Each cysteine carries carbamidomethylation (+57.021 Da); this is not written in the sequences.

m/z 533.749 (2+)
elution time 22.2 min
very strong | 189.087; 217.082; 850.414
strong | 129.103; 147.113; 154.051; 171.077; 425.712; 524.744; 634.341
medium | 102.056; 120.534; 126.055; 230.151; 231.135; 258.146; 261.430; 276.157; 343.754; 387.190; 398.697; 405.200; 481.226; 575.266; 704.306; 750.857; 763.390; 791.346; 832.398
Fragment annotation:
102.056,Imm-E
129.103,y1-H2O
147.113,y1
189.087,a2
217.082,b2
230.151,TK internal
258.146,y2-H2O
276.157,y2
387.190,y3-H2O
405.200,y3
425.712,y7++
481.226,y8-H2O++
524.744,precursor-H2O++
634.341,y5
763.390,y6
791.346,b7
832.398,y7-H2O
850.414,y7
Candidates:
1) SESETKEEK | 99%
Calculated monoisotopic mass: 1065.4826 Da | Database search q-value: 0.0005 | Precursor neutral mass: 1065.483 Da

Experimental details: Enzyme used for proteolysis: trypsin. Setup: Q Exactive, HCD.